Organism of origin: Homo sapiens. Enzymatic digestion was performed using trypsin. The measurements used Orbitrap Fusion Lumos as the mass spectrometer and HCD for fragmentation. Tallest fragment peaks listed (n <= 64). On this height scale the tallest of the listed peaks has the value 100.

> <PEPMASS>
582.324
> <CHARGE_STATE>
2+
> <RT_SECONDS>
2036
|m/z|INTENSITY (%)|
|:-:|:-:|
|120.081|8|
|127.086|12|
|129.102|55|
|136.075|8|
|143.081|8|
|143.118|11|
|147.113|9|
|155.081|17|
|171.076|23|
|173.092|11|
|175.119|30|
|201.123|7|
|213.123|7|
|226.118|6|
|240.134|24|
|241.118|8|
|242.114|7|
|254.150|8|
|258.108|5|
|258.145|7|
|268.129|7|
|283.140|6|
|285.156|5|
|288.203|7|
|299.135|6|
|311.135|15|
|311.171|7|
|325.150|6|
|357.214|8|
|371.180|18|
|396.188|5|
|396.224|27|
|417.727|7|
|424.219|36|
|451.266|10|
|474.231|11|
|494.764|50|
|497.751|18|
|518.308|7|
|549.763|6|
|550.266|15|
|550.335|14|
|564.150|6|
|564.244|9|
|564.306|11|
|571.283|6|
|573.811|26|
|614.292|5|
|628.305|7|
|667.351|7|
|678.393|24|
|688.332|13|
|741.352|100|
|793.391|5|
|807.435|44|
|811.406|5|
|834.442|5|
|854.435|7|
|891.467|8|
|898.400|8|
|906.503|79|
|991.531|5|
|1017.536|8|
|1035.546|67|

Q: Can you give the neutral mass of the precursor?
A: Evaluating 2 × (m/z − 1.00728) gives 1162.633 Da.

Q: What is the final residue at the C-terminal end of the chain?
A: R (arginine).

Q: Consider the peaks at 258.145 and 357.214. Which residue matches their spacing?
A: The gap is 99.069, which matches valine (V), residue mass 99.068.

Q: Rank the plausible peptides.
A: KEVEQVYLR (high)

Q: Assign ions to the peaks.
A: y7 (906.503); y8 (1035.546); y6 (807.435); y1 (175.119); p-NH3²⁺ (573.811); b2-H2O (240.134); y5 (678.393); y4 (550.335); y3 (451.266); y8-H2O (1017.536); immonium Y (136.075); b3 (357.214); b2-NH3 (241.118); b2 (258.145); y2 (288.203)

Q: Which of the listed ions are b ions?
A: b2 and b3.

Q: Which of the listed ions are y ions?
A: y1, y2, y3, y4, y5, y6, y7 and y8.

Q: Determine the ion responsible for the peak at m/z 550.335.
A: m/z 550.335 is assigned as y4, that is, the last 4 residues (VYLR), charge 1+.

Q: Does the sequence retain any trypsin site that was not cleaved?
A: Missed cleavages: 1; C-terminal to K1.